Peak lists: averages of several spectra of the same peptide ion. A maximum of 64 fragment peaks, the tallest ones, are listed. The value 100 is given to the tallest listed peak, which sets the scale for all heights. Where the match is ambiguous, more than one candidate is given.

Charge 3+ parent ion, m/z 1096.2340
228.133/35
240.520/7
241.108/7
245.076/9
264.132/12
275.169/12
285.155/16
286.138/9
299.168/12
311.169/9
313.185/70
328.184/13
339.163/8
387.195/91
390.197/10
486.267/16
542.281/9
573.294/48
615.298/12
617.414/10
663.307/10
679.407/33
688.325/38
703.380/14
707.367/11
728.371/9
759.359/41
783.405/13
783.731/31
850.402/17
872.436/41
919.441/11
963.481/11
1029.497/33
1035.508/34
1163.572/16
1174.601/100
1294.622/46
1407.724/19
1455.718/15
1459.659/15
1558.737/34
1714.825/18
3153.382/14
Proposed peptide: GQVPALLLDDGTLLTEGVAIM(ox)QYLADSVPDR
Conf.: 50%
Next best: (cam)-QVPALLLDDGTLLTEGVAIM(ox)QYLADSVPDR (35%); anything else (15%)
Fragment annotation (best match): 228.133 -> int. GVA; 285.155 -> b3; 286.138 -> int. EGV; 387.195 -> y3; 486.267 -> y4; 573.294 -> y5; 679.407 -> b7; 688.325 -> y6; 759.359 -> y7; 872.436 -> y8; 1035.508 -> y9; 1163.572 -> y10

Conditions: This one is from Escherichia coli. The peptide ions were fragmented by HCD.